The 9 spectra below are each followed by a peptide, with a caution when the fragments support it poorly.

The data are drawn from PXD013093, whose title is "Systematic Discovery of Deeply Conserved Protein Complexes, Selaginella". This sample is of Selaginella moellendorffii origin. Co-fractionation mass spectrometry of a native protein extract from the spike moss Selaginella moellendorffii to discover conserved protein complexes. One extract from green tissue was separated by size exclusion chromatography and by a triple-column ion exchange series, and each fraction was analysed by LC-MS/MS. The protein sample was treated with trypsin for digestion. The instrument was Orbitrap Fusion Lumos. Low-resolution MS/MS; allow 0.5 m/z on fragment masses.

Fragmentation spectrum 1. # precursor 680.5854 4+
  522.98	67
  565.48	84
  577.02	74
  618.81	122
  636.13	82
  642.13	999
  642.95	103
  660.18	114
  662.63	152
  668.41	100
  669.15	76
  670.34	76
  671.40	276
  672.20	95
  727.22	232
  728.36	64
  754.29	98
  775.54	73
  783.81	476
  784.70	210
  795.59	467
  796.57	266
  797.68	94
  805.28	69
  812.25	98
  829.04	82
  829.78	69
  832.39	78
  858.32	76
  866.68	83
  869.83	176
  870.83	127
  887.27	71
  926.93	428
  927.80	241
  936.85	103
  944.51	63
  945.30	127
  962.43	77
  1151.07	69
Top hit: DKDGLMGIDGISHLLGDNADDFLASK at M+2
ID confidence: 0.95
Modified residues: none | Source protein: cysteine--tRNA ligase (SELMODRAFT_97996, D8RP69) | Observed mass: 2718.312 Da (M+2 peak)
Annotation: 565.48 (y5), 577.02 (y11²⁺), 642.13 (b19³⁺), 670.34 (b13²⁺), 727.22 (b14²⁺), 783.81 (b15²⁺), 795.59 (y7), 796.57 (y7 isotope), 805.28 (b23³⁺), 812.25 (b16²⁺), 829.04 (b24³⁺), 866.68 (y8), 869.83 (b17²⁺), 887.27 (y17²⁺), 926.93 (b18²⁺), 944.51 (y18²⁺)

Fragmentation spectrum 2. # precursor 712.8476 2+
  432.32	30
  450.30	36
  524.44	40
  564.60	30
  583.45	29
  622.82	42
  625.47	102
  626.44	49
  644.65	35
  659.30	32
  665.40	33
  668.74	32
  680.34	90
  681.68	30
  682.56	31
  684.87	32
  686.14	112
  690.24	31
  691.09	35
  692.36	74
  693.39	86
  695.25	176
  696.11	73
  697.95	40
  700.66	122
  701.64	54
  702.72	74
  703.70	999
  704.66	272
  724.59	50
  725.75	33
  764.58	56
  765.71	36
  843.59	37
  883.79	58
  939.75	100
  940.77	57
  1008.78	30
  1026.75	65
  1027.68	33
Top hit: QPATSGGTVTYEGR at M+1
ID confidence: 0.45
Alternatives: something unlisted, 0.55
Observed mass: 1423.681 Da (M+1 peak)
Annotation: 564.60 (y11²⁺), 625.47 (y5), 626.44 (y5 isotope), 682.56 (b8-H2O), 700.66 (b8), 701.64 (b8 isotope), 703.70 (p-H2O²⁺), 724.59 (y6), 939.75 (y9), 940.77 (y9 isotope), 1008.78 (y10-H2O), 1026.75 (y10), 1027.68 (y10 isotope)

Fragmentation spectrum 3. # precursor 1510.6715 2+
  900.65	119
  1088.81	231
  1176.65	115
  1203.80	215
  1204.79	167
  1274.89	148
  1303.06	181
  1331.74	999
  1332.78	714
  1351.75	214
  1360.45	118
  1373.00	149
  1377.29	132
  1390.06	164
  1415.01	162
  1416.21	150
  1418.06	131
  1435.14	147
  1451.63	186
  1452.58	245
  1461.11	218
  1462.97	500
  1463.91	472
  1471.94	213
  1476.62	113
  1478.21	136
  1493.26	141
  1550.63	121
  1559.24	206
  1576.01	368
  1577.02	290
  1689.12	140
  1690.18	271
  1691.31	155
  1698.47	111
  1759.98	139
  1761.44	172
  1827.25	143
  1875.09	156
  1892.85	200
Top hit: SW[Dioxidation]IAEDALVEDALLMGADFYETDEER
ID confidence: 0.35
Alternatives: something unlisted, 0.65
Observed mass: 3019.328 Da
Annotation: 900.65 (b8-H2O), 1088.81 (y8), 1203.80 (y9), 1204.79 (y9 isotope), 1274.89 (y10), 1331.74 (y11), 1462.97 (y12), 1463.91 (y12 isotope), 1559.24 (b14), 1576.01 (y13), 1577.02 (y13 isotope), 1689.12 (y14), 1690.18 (b15), 1691.31 (b15 isotope), 1759.98 (y15), 1875.09 (y16)

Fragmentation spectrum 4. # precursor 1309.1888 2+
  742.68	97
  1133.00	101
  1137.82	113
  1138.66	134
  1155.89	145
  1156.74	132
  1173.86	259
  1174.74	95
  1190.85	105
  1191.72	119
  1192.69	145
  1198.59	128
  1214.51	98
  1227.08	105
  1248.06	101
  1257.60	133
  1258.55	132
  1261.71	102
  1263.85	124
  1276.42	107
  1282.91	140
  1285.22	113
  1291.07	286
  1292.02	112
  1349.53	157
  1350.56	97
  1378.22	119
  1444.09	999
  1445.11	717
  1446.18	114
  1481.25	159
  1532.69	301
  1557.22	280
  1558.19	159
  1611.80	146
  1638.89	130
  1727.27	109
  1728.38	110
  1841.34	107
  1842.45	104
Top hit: SSSSSSGPVNGLLPLTNFEPLPLFR at M+1
ID confidence: 0.85
Alternatives: something unlisted, 0.15
Modified residues: none | Observed mass: 2616.363 Da (M+1 peak)
Annotation: 742.68 (y6), 1133.00 (y9), 1155.89 (b13-H2O), 1173.86 (b13), 1174.74 (b13 isotope), 1444.09 (y12), 1445.11 (y12 isotope), 1557.22 (y13), 1558.19 (y13 isotope), 1727.27 (y15), 1728.38 (y15 isotope), 1841.34 (y16), 1842.45 (y16 isotope)

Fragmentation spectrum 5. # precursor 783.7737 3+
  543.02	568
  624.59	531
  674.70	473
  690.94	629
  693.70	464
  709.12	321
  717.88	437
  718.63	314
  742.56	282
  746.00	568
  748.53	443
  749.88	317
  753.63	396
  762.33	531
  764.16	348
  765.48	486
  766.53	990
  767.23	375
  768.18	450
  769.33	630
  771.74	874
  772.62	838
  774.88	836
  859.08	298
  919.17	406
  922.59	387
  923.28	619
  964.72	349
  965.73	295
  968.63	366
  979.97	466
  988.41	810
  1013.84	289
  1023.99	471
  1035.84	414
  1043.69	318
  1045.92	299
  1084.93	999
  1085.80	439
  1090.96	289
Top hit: no peptide assigned
Observed mass: 2348.299 Da

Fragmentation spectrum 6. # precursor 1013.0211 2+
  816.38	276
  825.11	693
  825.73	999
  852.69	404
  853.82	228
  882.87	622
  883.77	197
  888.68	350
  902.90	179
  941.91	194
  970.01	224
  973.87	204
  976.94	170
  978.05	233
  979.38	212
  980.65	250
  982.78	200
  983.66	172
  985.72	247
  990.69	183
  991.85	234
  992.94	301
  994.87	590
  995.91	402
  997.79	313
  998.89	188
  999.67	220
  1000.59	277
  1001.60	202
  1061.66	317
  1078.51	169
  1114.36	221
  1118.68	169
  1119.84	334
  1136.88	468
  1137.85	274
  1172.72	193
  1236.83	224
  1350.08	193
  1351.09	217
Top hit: FIDPTTNVQGVDSYVAAVK at M+1
ID confidence: 0.50
Alternatives: something unlisted, 0.50
Observed mass: 2024.028 Da (M+1 peak)
Annotation: 825.11 (y16²⁺), 852.69 (y8), 853.82 (y8 isotope), 882.87 (y17²⁺), 888.68 (b8), 990.69 (y10-H2O), 999.67 (b9-NH3), 1136.88 (y11), 1137.85 (y11 isotope), 1172.72 (b11), 1350.08 (y13)

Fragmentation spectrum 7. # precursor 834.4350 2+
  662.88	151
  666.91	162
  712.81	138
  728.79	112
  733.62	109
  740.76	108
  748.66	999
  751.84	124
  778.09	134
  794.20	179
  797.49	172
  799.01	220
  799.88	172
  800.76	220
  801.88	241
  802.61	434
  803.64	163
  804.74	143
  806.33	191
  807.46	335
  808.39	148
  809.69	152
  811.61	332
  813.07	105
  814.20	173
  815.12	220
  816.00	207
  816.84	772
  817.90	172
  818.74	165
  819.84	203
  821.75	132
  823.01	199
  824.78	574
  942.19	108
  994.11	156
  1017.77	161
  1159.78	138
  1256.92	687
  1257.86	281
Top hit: TAPAAPAAPAAAGETTATK
ID confidence: 0.25
Alternatives: something unlisted, 0.75
Observed mass: 1666.855 Da
Annotation: 748.66 (b9), 819.84 (b10), 1017.77 (y11), 1159.78 (y13), 1256.92 (y14), 1257.86 (y14 isotope)

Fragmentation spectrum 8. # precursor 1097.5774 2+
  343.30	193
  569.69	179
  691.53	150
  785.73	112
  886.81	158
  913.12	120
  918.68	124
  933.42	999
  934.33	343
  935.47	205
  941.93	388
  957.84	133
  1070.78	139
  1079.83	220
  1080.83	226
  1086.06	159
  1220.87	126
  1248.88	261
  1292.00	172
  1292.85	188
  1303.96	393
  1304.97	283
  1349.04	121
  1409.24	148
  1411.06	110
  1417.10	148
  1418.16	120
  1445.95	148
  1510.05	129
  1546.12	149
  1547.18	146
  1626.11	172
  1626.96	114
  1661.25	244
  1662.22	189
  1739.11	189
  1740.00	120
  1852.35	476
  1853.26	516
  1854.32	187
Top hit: EAGLYDEIW[Dioxidation]QAFAVLIPVK
ID confidence: 0.90
Modified residues: dioxidation on W9 | Observed mass: 2193.140 Da
Annotation: 343.30 (y3 or a4), 569.69 (y5), 886.81 (y8), 957.84 (y9), 1086.06 (y10), 1220.87 (b10-NH3), 1303.96 (y11), 1304.97 (y11 isotope), 1417.10 (y12), 1418.16 (y12 isotope), 1510.05 (b13-NH3), 1546.12 (y13), 1547.18 (y13 isotope), 1626.11 (b14), 1626.96 (b14 isotope), 1661.25 (y14), 1662.22 (y14 isotope), 1739.11 (b15), 1740.00 (b15 isotope), 1852.35 (b16), 1853.26 (b16 isotope)

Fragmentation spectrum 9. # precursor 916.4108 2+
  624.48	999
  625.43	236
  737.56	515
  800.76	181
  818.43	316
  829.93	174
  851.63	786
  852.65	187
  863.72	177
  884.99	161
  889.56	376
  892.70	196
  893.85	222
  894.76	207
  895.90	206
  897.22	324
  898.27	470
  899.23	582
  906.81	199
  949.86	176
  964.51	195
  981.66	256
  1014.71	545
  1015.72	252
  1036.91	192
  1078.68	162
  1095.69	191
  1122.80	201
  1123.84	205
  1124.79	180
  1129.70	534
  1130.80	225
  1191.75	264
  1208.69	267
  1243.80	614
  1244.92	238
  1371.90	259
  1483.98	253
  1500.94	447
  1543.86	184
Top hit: LW[Dioxidation]EQNDYNLGYDAAK
ID confidence: 0.85
Alternatives: something unlisted, 0.15
Modified residues: dioxidation on W2 | Observed mass: 1830.807 Da
Annotation: 624.48 (y6), 625.43 (y6 isotope), 737.56 (y7), 818.43 (b6), 851.63 (y8), 852.65 (y8 isotope), 964.51 (b7-NH3), 981.66 (b7), 1014.71 (y9), 1015.72 (y9 isotope), 1078.68 (b8-NH3), 1095.69 (b8), 1129.70 (y10), 1130.80 (y10 isotope), 1191.75 (b9-NH3), 1208.69 (b9), 1243.80 (y11), 1244.92 (y11 isotope), 1371.90 (y12), 1500.94 (y13), 1543.86 (b12)